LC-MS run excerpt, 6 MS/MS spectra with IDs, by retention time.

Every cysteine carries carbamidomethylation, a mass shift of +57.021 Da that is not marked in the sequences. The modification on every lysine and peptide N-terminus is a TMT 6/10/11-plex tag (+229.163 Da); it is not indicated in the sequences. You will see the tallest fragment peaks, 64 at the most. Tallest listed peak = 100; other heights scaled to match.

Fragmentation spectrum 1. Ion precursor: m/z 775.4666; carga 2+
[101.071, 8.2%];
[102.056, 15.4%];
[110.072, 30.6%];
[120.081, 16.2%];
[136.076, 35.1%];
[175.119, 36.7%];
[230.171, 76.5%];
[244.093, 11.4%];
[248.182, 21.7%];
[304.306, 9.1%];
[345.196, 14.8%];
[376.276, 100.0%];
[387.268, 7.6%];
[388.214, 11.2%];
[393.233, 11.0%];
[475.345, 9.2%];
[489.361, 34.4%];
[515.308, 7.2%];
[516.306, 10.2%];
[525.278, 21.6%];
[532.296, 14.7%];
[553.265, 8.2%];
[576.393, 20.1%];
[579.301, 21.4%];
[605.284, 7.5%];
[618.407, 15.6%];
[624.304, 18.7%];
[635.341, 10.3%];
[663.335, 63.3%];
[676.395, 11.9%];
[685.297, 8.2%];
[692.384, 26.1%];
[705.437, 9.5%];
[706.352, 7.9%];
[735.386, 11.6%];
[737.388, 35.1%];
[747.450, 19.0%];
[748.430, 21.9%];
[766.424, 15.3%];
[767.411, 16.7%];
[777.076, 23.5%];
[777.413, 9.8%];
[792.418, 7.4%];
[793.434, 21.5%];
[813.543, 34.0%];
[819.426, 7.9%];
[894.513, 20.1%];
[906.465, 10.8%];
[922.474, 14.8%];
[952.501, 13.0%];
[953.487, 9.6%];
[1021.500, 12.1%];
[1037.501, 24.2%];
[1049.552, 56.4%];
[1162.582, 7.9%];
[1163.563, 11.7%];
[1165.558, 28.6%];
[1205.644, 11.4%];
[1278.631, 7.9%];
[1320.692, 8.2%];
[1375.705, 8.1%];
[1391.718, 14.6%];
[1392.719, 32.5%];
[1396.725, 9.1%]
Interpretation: YCALPQIVK (secure, 99%)
Elemental formula: C66[13C]8H122N14[15N]2O17S
Precursor mass error: +5.3 ppm
Fragment annotation:
[101.071, 8.2%] (imm Q);
[102.056, 15.4%] (n/a);
[110.072, 30.6%] (n/a);
[120.081, 16.2%] (n/a);
[136.076, 35.1%] (imm Y);
[175.119, 36.7%] (n/a);
[230.171, 76.5%] (tag ion);
[244.093, 11.4%] (n/a);
[248.182, 21.7%] (n/a);
[304.306, 9.1%] (n/a);
[345.196, 14.8%] (n/a);
[376.276, 100.0%] (y1);
[387.268, 7.6%] (n/a);
[388.214, 11.2%] (n/a);
[393.233, 11.0%] (b1);
[475.345, 9.2%] (y2);
[489.361, 34.4%] (n/a);
[515.308, 7.2%] (n/a);
[516.306, 10.2%] (n/a);
[525.278, 21.6%] (n/a);
[532.296, 14.7%] (n/a);
[553.265, 8.2%] (b2);
[576.393, 20.1%] (n/a);
[579.301, 21.4%] (n/a);
[605.284, 7.5%] (n/a);
[618.407, 15.6%] (n/a);
[624.304, 18.7%] (b3);
[635.341, 10.3%] (n/a);
[663.335, 63.3%] (n/a);
[676.395, 11.9%] (n/a);
[685.297, 8.2%] (n/a);
[692.384, 26.1%] (n/a);
[705.437, 9.5%] (n/a);
[706.352, 7.9%] (n/a);
[735.386, 11.6%] (n/a);
[737.388, 35.1%] (b4);
[747.450, 19.0%] (n/a);
[748.430, 21.9%] (n/a);
[766.424, 15.3%] (n/a);
[767.411, 16.7%] (n/a);
[777.076, 23.5%] (n/a);
[777.413, 9.8%] (n/a);
[792.418, 7.4%] (n/a);
[793.434, 21.5%] (n/a);
[813.543, 34.0%] (y5);
[819.426, 7.9%] (n/a);
[894.513, 20.1%] (n/a);
[906.465, 10.8%] (n/a);
[922.474, 14.8%] (n/a);
[952.501, 13.0%] (n/a);
[953.487, 9.6%] (n/a);
[1021.500, 12.1%] (n/a);
[1037.501, 24.2%] (n/a);
[1049.552, 56.4%] (n/a);
[1162.582, 7.9%] (n/a);
[1163.563, 11.7%] (n/a);
[1165.558, 28.6%] (n/a);
[1205.644, 11.4%] (n/a);
[1278.631, 7.9%] (n/a);
[1320.692, 8.2%] (n/a);
[1375.705, 8.1%] (n/a);
[1391.718, 14.6%] (n/a);
[1392.719, 32.5%] (n/a);
[1396.725, 9.1%] (n/a)
Probable co-eluting peptide: YADLTEDQLPSCESLK [z=3] - y2 489.36, y3 576.39, b3 579.30, b4 692.38, y4 705.44, b5 793.43, b6 922.47, y6 952.50, b7 1037.50, y7 1049.55, b8 1165.56

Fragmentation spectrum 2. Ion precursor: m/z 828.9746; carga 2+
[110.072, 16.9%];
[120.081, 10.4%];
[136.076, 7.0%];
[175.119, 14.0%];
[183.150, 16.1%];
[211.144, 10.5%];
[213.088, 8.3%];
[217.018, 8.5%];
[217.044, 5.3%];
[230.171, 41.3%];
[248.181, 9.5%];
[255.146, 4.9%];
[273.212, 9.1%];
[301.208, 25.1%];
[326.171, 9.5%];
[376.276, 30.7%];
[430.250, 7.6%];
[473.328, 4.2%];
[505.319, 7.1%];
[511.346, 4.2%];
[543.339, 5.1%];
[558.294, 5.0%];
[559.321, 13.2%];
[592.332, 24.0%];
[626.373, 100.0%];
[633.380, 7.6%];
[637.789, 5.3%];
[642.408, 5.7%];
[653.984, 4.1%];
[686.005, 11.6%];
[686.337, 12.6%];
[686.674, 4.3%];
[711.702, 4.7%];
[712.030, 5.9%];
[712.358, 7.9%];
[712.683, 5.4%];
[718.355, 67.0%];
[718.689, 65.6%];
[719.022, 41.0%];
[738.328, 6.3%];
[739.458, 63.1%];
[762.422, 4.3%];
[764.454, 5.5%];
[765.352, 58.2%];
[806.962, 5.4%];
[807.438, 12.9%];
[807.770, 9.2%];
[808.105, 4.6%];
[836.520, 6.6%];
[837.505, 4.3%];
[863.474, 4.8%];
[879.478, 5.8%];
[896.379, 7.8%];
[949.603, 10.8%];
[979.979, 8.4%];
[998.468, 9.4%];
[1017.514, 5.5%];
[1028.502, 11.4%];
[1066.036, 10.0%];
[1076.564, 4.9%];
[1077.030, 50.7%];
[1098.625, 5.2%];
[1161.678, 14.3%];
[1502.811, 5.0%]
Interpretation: AELVVIEDSVTPR (probable, 90%)
Elemental formula: C70[13C]4H126N17[15N]O24
Precursor mass error: +3.0 ppm
Fragment annotation:
[110.072, 16.9%] (n/a);
[120.081, 10.4%] (n/a);
[136.076, 7.0%] (n/a);
[175.119, 14.0%] (y1);
[183.150, 16.1%] (n/a);
[211.144, 10.5%] (n/a);
[213.088, 8.3%] (n/a);
[217.018, 8.5%] (n/a);
[217.044, 5.3%] (n/a);
[230.171, 41.3%] (tag ion);
[248.181, 9.5%] (n/a);
[255.146, 4.9%] (y2-NH3);
[273.212, 9.1%] (a1);
[301.208, 25.1%] (b1);
[326.171, 9.5%] (n/a);
[376.276, 30.7%] (n/a);
[430.250, 7.6%] (b2);
[473.328, 4.2%] (n/a);
[505.319, 7.1%] (n/a);
[511.346, 4.2%] (n/a);
[543.339, 5.1%] (b3);
[558.294, 5.0%] (n/a);
[559.321, 13.2%] (y5);
[592.332, 24.0%] (n/a);
[626.373, 100.0%] (n/a);
[633.380, 7.6%] (n/a);
[637.789, 5.3%] (n/a);
[642.408, 5.7%] (b4);
[653.984, 4.1%] (n/a);
[686.005, 11.6%] (n/a);
[686.337, 12.6%] (n/a);
[686.674, 4.3%] (n/a);
[711.702, 4.7%] (n/a);
[712.030, 5.9%] (n/a);
[712.358, 7.9%] (n/a);
[712.683, 5.4%] (n/a);
[718.355, 67.0%] (n/a);
[718.689, 65.6%] (n/a);
[719.022, 41.0%] (n/a);
[738.328, 6.3%] (n/a);
[739.458, 63.1%] (n/a);
[762.422, 4.3%] (n/a);
[764.454, 5.5%] (n/a);
[765.352, 58.2%] (n/a);
[806.962, 5.4%] (n/a);
[807.438, 12.9%] (n/a);
[807.770, 9.2%] (n/a);
[808.105, 4.6%] (n/a);
[836.520, 6.6%] (n/a);
[837.505, 4.3%] (n/a);
[863.474, 4.8%] (n/a);
[879.478, 5.8%] (n/a);
[896.379, 7.8%] (n/a);
[949.603, 10.8%] (n/a);
[979.979, 8.4%] (n/a);
[998.468, 9.4%] (n/a);
[1017.514, 5.5%] (n/a);
[1028.502, 11.4%] (n/a);
[1066.036, 10.0%] (n/a);
[1076.564, 4.9%] (n/a);
[1077.030, 50.7%] (n/a);
[1098.625, 5.2%] (b8);
[1161.678, 14.3%] (n/a);
[1502.811, 5.0%] (n/a)

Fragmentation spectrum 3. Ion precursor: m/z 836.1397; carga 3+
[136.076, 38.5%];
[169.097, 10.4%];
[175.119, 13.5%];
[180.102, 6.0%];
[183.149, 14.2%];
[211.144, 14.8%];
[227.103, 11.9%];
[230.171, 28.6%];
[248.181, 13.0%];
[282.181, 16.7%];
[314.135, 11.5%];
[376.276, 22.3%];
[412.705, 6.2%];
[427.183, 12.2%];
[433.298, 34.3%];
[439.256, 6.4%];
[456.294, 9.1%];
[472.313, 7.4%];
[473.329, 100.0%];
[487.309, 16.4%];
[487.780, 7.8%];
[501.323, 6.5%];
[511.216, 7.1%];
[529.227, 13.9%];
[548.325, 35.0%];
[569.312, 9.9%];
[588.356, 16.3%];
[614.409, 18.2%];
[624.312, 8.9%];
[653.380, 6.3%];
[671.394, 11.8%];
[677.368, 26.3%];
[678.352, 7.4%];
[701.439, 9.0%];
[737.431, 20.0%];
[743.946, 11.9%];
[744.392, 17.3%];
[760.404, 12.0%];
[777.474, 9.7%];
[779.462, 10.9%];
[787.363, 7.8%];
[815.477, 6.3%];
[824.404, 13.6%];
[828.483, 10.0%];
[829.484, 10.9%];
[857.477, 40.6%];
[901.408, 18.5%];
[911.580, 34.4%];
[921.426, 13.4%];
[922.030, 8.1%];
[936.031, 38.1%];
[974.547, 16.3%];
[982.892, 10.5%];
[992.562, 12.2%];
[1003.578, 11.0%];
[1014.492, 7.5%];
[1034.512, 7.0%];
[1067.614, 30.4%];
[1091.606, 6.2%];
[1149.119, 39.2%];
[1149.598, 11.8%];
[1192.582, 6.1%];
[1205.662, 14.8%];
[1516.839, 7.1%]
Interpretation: GSLPCIPLPESSQPLIDPK (secure, 99%)
Elemental formula: C107[13C]8H190N24[15N]2O33S
Precursor mass error: +2.2 ppm
Fragment annotation:
[136.076, 38.5%] (n/a);
[169.097, 10.4%] (n/a);
[175.119, 13.5%] (n/a);
[180.102, 6.0%] (n/a);
[183.149, 14.2%] (n/a);
[211.144, 14.8%] (n/a);
[227.103, 11.9%] (n/a);
[230.171, 28.6%] (tag ion);
[248.181, 13.0%] (n/a);
[282.181, 16.7%] (n/a);
[314.135, 11.5%] (int PES);
[376.276, 22.3%] (y1);
[412.705, 6.2%] (n/a);
[427.183, 12.2%] (n/a);
[433.298, 34.3%] (n/a);
[439.256, 6.4%] (int PLID);
[456.294, 9.1%] (y6++);
[472.313, 7.4%] (n/a);
[473.329, 100.0%] (y2);
[487.309, 16.4%] (b3);
[487.780, 7.8%] (n/a);
[501.323, 6.5%] (n/a);
[511.216, 7.1%] (n/a);
[529.227, 13.9%] (int PESSQ);
[548.325, 35.0%] (n/a);
[569.312, 9.9%] (n/a);
[588.356, 16.3%] (y3);
[614.409, 18.2%] (n/a);
[624.312, 8.9%] (n/a);
[653.380, 6.3%] (n/a);
[671.394, 11.8%] (n/a);
[677.368, 26.3%] (n/a);
[678.352, 7.4%] (n/a);
[701.439, 9.0%] (y4);
[737.431, 20.0%] (n/a);
[743.946, 11.9%] (n/a);
[744.392, 17.3%] (b5);
[760.404, 12.0%] (n/a);
[777.474, 9.7%] (n/a);
[779.462, 10.9%] (n/a);
[787.363, 7.8%] (n/a);
[815.477, 6.3%] (n/a);
[824.404, 13.6%] (n/a);
[828.483, 10.0%] (n/a);
[829.484, 10.9%] (a6);
[857.477, 40.6%] (b6);
[901.408, 18.5%] (n/a);
[911.580, 34.4%] (y6);
[921.426, 13.4%] (n/a);
[922.030, 8.1%] (n/a);
[936.031, 38.1%] (n/a);
[974.547, 16.3%] (n/a);
[982.892, 10.5%] (n/a);
[992.562, 12.2%] (n/a);
[1003.578, 11.0%] (n/a);
[1014.492, 7.5%] (n/a);
[1034.512, 7.0%] (n/a);
[1067.614, 30.4%] (b8);
[1091.606, 6.2%] (n/a);
[1149.119, 39.2%] (n/a);
[1149.598, 11.8%] (n/a);
[1192.582, 6.1%] (n/a);
[1205.662, 14.8%] (n/a);
[1516.839, 7.1%] (n/a)
Probable co-eluting peptide: YCAYNIGDQSAINELMQMR [z=3] - y1 175.12, b4 787.36, b5 901.41, y7 921.43, b6 1014.49, y8 1034.51, y10 1192.58

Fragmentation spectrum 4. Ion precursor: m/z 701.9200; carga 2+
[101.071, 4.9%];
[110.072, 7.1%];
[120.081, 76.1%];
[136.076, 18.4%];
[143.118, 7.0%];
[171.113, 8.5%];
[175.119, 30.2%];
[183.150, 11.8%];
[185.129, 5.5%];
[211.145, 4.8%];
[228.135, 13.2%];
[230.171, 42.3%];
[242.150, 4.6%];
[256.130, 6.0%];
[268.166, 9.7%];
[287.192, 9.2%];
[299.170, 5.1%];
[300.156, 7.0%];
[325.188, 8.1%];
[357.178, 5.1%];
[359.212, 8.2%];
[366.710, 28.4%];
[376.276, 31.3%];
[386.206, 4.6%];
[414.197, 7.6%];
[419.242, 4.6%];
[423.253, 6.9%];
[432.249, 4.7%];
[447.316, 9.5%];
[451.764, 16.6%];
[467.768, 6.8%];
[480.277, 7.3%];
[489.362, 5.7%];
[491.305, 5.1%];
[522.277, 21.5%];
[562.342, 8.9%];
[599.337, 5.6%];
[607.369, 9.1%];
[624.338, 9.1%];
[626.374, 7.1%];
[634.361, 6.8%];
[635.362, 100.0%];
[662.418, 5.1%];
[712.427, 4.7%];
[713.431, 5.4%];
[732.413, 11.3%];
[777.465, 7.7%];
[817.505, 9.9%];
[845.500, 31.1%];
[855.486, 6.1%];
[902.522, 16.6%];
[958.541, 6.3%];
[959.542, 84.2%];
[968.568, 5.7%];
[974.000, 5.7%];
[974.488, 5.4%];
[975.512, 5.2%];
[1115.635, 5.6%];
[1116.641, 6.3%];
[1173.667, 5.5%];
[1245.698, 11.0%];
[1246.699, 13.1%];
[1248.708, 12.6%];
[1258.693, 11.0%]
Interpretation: GPIEAASLFLR (secure, 99%)
Elemental formula: C62[13C]4H108N15[15N]O17
Precursor mass error: +5.1 ppm
Fragment annotation:
[101.071, 4.9%] (n/a);
[110.072, 7.1%] (n/a);
[120.081, 76.1%] (imm F);
[136.076, 18.4%] (n/a);
[143.118, 7.0%] (n/a);
[171.113, 8.5%] (n/a);
[175.119, 30.2%] (y1);
[183.150, 11.8%] (n/a);
[185.129, 5.5%] (n/a);
[211.145, 4.8%] (n/a);
[228.135, 13.2%] (n/a);
[230.171, 42.3%] (tag ion);
[242.150, 4.6%] (n/a);
[256.130, 6.0%] (n/a);
[268.166, 9.7%] (n/a);
[287.192, 9.2%] (b1);
[299.170, 5.1%] (n/a);
[300.156, 7.0%] (n/a);
[325.188, 8.1%] (n/a);
[357.178, 5.1%] (n/a);
[359.212, 8.2%] (n/a);
[366.710, 28.4%] (n/a);
[376.276, 31.3%] (n/a);
[386.206, 4.6%] (n/a);
[414.197, 7.6%] (n/a);
[419.242, 4.6%] (n/a);
[423.253, 6.9%] (n/a);
[432.249, 4.7%] (n/a);
[447.316, 9.5%] (n/a);
[451.764, 16.6%] (n/a);
[467.768, 6.8%] (n/a);
[480.277, 7.3%] (n/a);
[489.362, 5.7%] (n/a);
[491.305, 5.1%] (n/a);
[522.277, 21.5%] (n/a);
[562.342, 8.9%] (n/a);
[599.337, 5.6%] (n/a);
[607.369, 9.1%] (n/a);
[624.338, 9.1%] (n/a);
[626.374, 7.1%] (b4);
[634.361, 6.8%] (n/a);
[635.362, 100.0%] (n/a);
[662.418, 5.1%] (n/a);
[712.427, 4.7%] (n/a);
[713.431, 5.4%] (n/a);
[732.413, 11.3%] (n/a);
[777.465, 7.7%] (y7);
[817.505, 9.9%] (n/a);
[845.500, 31.1%] (n/a);
[855.486, 6.1%] (b7);
[902.522, 16.6%] (n/a);
[958.541, 6.3%] (n/a);
[959.542, 84.2%] (n/a);
[968.568, 5.7%] (b8);
[974.000, 5.7%] (n/a);
[974.488, 5.4%] (n/a);
[975.512, 5.2%] (n/a);
[1115.635, 5.6%] (b9);
[1116.641, 6.3%] (y10);
[1173.667, 5.5%] (n/a);
[1245.698, 11.0%] (n/a);
[1246.699, 13.1%] (n/a);
[1248.708, 12.6%] (n/a);
[1258.693, 11.0%] (n/a)
Probable co-eluting peptide: ASGPGLNTTGVPASLPVEFTIDAK [z=4] - y1 376.28, y2 447.32, y3 562.34, b5 599.34, b6 712.43, y9 1248.71

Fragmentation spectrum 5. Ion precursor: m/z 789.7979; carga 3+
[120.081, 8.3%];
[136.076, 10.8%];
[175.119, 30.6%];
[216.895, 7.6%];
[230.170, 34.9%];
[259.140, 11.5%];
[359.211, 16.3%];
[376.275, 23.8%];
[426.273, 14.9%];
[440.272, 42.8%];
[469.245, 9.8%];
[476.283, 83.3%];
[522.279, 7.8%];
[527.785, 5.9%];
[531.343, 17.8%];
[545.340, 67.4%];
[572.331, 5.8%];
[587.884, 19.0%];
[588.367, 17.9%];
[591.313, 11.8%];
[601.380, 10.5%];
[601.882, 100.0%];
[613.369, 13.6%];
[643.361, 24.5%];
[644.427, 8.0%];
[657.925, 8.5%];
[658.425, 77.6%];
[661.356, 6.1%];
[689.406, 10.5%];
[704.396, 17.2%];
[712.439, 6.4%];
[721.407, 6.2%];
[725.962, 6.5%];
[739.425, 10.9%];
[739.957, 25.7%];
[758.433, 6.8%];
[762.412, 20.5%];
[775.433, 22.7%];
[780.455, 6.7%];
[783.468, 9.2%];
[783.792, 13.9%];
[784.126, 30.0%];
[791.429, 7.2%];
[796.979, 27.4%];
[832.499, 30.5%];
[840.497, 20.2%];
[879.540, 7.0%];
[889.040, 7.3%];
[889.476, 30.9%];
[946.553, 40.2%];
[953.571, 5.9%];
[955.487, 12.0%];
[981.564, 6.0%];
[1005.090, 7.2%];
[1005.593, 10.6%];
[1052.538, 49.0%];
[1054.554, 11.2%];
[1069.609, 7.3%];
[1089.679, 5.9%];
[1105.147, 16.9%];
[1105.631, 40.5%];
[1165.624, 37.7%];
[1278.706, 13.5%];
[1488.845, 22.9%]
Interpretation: EYKPLIIYNAIDSLTR (secure, 99%)
Elemental formula: C104[13C]8H181N23[15N]2O30
Precursor mass error: +4.4 ppm
Fragment annotation:
[120.081, 8.3%] (n/a);
[136.076, 10.8%] (imm Y);
[175.119, 30.6%] (y1);
[216.895, 7.6%] (n/a);
[230.170, 34.9%] (tag ion);
[259.140, 11.5%] (y2-NH3);
[359.211, 16.3%] (b1);
[376.275, 23.8%] (n/a);
[426.273, 14.9%] (n/a);
[440.272, 42.8%] (b3++);
[469.245, 9.8%] (n/a);
[476.283, 83.3%] (y4);
[522.279, 7.8%] (b2);
[527.785, 5.9%] (n/a);
[531.343, 17.8%] (n/a);
[545.340, 67.4%] (b5++);
[572.331, 5.8%] (n/a);
[587.884, 19.0%] (n/a);
[588.367, 17.9%] (n/a);
[591.313, 11.8%] (y5);
[601.380, 10.5%] (n/a);
[601.882, 100.0%] (b6++);
[613.369, 13.6%] (n/a);
[643.361, 24.5%] (n/a);
[644.427, 8.0%] (n/a);
[657.925, 8.5%] (n/a);
[658.425, 77.6%] (b7++);
[661.356, 6.1%] (n/a);
[689.406, 10.5%] (n/a);
[704.396, 17.2%] (y6);
[712.439, 6.4%] (n/a);
[721.407, 6.2%] (n/a);
[725.962, 6.5%] (n/a);
[739.425, 10.9%] (n/a);
[739.957, 25.7%] (b8++);
[758.433, 6.8%] (n/a);
[762.412, 20.5%] (n/a);
[775.433, 22.7%] (y7);
[780.455, 6.7%] (n/a);
[783.468, 9.2%] (n/a);
[783.792, 13.9%] (parent-H2O+++);
[784.126, 30.0%] (parent-NH3+++);
[791.429, 7.2%] (n/a);
[796.979, 27.4%] (b9++);
[832.499, 30.5%] (b10++);
[840.497, 20.2%] (n/a);
[879.540, 7.0%] (b3);
[889.040, 7.3%] (b11++);
[889.476, 30.9%] (y8);
[946.553, 40.2%] (b12++);
[953.571, 5.9%] (n/a);
[955.487, 12.0%] (n/a);
[981.564, 6.0%] (b13-NH3++);
[1005.090, 7.2%] (y15++);
[1005.593, 10.6%] (y15++ M+1);
[1052.538, 49.0%] (y9);
[1054.554, 11.2%] (n/a);
[1069.609, 7.3%] (n/a);
[1089.679, 5.9%] (b5);
[1105.147, 16.9%] (n/a);
[1105.631, 40.5%] (n/a);
[1165.624, 37.7%] (y10);
[1278.706, 13.5%] (y11);
[1488.845, 22.9%] (y13)

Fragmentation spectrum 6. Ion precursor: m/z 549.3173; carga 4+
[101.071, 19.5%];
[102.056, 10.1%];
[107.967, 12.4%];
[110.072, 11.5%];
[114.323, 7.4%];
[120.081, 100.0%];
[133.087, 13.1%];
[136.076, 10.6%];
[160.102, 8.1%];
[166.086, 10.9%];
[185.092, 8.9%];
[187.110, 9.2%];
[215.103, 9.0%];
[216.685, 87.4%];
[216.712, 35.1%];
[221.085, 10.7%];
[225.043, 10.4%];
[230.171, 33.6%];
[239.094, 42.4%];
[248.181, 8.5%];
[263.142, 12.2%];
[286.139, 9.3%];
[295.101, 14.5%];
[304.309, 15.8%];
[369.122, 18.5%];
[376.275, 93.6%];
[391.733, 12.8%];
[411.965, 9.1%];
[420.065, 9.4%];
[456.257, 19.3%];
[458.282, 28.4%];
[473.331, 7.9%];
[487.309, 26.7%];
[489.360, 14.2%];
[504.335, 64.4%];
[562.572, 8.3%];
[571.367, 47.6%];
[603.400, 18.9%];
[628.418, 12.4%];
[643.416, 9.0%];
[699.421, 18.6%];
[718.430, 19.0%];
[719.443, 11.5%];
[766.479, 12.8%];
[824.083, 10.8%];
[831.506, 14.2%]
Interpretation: DLLQTELSSFLDVQK (secure, 99%)
Elemental formula: C93[13C]8H166N20[15N]2O31
Precursor mass error: +4.7 ppm
Fragment annotation:
[101.071, 19.5%] (imm Q);
[102.056, 10.1%] (imm E);
[107.967, 12.4%] (n/a);
[110.072, 11.5%] (n/a);
[114.323, 7.4%] (n/a);
[120.081, 100.0%] (imm F);
[133.087, 13.1%] (n/a);
[136.076, 10.6%] (n/a);
[160.102, 8.1%] (n/a);
[166.086, 10.9%] (n/a);
[185.092, 8.9%] (n/a);
[187.110, 9.2%] (int DV-CO);
[215.103, 9.0%] (int DV);
[216.685, 87.4%] (n/a);
[216.712, 35.1%] (n/a);
[221.085, 10.7%] (n/a);
[225.043, 10.4%] (n/a);
[230.171, 33.6%] (tag ion);
[239.094, 42.4%] (n/a);
[248.181, 8.5%] (n/a);
[263.142, 12.2%] (n/a);
[286.139, 9.3%] (n/a);
[295.101, 14.5%] (n/a);
[304.309, 15.8%] (n/a);
[369.122, 18.5%] (n/a);
[376.275, 93.6%] (y1);
[391.733, 12.8%] (n/a);
[411.965, 9.1%] (n/a);
[420.065, 9.4%] (n/a);
[456.257, 19.3%] (n/a);
[458.282, 28.4%] (b2);
[473.331, 7.9%] (n/a);
[487.309, 26.7%] (y2-NH3);
[489.360, 14.2%] (n/a);
[504.335, 64.4%] (y2);
[562.572, 8.3%] (n/a);
[571.367, 47.6%] (b3);
[603.400, 18.9%] (y3);
[628.418, 12.4%] (n/a);
[643.416, 9.0%] (n/a);
[699.421, 18.6%] (b4);
[718.430, 19.0%] (y4);
[719.443, 11.5%] (n/a);
[766.479, 12.8%] (n/a);
[824.083, 10.8%] (n/a);
[831.506, 14.2%] (y5)

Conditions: Sample from Rattus norvegicus. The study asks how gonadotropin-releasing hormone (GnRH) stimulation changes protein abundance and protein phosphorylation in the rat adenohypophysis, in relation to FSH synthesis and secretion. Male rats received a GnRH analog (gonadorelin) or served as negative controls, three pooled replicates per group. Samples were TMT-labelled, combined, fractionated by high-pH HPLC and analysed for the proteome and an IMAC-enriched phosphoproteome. Conditions of this sample: material: adenohypophysis; multiplexed conditions: negative control and GnRH (gonadorelin) treated. Protein digestion was performed with trypsin. The instrument was Q Exactive HF, and the fragmentation method was HCD.